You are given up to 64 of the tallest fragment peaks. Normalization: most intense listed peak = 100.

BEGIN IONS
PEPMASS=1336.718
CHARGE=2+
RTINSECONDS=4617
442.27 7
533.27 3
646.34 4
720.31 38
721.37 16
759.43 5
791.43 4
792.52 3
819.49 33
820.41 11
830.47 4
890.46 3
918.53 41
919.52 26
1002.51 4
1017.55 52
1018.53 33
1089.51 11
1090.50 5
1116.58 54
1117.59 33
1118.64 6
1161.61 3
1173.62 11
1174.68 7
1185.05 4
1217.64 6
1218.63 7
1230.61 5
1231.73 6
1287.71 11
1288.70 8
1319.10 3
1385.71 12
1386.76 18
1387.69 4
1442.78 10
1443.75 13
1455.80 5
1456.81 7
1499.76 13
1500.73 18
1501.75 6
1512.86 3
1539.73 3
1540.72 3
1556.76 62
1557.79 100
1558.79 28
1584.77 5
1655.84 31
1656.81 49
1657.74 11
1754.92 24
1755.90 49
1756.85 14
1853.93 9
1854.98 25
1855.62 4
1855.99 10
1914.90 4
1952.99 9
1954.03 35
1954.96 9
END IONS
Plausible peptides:
- (tmtpro)-HYDVVVVGGGPAGASTAALLATEGR [99%]
Molecular formula: C111[13C]7H191N31[15N]2O37; Matched intensity: 58%; Backbone bonds with an ion: 17 of 24; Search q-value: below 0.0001
Matched peaks:
  442.27 b1
  533.27 y5
  646.34 y6
  720.31 b3
  721.37 b3 13C
  759.43 y7
  791.43 a4
  819.49 b4
  820.41 b4 13C
  830.47 y8
  890.46 a5
  918.53 b5
  919.52 b5 13C
  1002.51 y10
  1017.55 b6
  1018.53 b6 13C
  1089.51 y11
  1090.50 y11 13C
  1116.58 b7
  1117.59 b7 13C
  1173.62 b8
  1174.68 b8 13C
  1217.64 y13
  1230.61 b9
  1287.71 b10
  1385.71 y15
  1442.78 y16
  1455.80 b12
  1499.76 y17
  1512.86 b13
  1539.73 y18-NH3
  1540.72 y18-NH3 13C
  1556.76 y18
  1655.84 y19
  1754.92 y20
  1853.93 y21
  1952.99 y22

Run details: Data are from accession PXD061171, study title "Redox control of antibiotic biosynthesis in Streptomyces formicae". The sample was prepared from Streptomyces formicae. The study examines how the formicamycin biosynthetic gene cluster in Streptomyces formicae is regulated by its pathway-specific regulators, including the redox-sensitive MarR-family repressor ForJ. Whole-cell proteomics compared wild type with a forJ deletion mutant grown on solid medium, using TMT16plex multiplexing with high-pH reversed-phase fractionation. Sample conditions: material: whole-cell biomass; medium: SFM agar; time: 5 days growth. Protease: trypsin. Peptides were fragmented with CID and the spectra were recorded on Orbitrap Eclipse. The fragment scans are low resolution (about ±0.5 m/z).